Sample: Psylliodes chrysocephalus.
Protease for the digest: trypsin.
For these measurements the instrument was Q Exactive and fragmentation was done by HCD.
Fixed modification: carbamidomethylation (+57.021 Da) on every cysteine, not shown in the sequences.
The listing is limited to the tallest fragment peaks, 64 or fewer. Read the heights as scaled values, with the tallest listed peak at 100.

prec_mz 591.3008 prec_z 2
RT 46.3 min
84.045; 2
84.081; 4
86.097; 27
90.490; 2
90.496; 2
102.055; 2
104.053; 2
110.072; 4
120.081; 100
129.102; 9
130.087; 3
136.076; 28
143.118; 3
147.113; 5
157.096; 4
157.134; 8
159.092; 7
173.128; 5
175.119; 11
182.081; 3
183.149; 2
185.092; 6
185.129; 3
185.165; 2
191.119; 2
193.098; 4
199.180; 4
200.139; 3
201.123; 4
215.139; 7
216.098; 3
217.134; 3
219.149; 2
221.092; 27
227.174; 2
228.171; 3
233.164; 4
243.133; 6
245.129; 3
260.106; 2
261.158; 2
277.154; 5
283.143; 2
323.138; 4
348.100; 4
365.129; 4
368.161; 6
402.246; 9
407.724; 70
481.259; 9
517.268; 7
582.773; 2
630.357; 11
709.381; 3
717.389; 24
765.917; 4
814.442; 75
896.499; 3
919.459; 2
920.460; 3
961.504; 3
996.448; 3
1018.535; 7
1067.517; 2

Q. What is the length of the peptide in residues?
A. 10 residues.

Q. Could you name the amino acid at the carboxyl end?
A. R (arginine).

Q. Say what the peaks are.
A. 175.119 = y1 +R, 402.246 = y3 +QV, 517.268 = y4 +D, 630.357 = y5 +L, 717.389 = y6 +S, 814.442 = y7 +P, 407.724 = y7++, 961.504 = y8 +F, 481.259 = y8++, 1018.535 = y9 +G, 221.092 = b2 +YG, 368.161 = b3 +F, 193.098 = a2, 157.096 = internal PS-CO, 173.128 = internal SL-CO, 185.092 = internal PS, 201.123 = internal SL, 217.134 = internal FP-CO, 245.129 = internal FP, 84.045 = imm Q-NH3, 86.097 = imm L/I, 120.081 = imm F, 136.076 = imm Y

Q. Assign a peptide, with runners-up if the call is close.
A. {"YGFPSLDQVR": "high"}